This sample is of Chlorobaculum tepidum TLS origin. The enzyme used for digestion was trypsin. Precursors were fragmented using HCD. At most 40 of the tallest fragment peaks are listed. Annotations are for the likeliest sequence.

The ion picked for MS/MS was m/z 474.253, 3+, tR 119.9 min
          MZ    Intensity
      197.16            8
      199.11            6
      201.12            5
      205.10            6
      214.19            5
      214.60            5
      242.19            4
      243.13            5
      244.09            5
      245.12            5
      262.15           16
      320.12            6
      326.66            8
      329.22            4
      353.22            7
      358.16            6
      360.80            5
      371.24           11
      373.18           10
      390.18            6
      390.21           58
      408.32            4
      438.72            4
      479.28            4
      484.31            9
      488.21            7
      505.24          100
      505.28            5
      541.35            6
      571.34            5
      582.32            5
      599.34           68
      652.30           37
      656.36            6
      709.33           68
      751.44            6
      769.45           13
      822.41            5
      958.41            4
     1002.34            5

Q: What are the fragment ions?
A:
int GF: 205.10
a2+: 214.19
b2+: 242.19
int IE: 243.13
int DQ: 244.09
y2-NH3+: 245.12
y2+: 262.15
int GFD: 320.12
y5++: 326.66
b3-H2O+: 353.22
int EID: 358.16
y3-NH3+: 373.18
y3+: 390.21
b4+: 484.31
y4-NH3+: 488.21
y4+: 505.24
a5+: 571.34
b5-NH3+: 582.32
b5+: 599.34
y5+: 652.30
y6+: 709.33
b7-H2O+: 751.44
b7+: 769.45
y7+: 822.41

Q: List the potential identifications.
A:
1. KIEIDLGFDQSR	near certain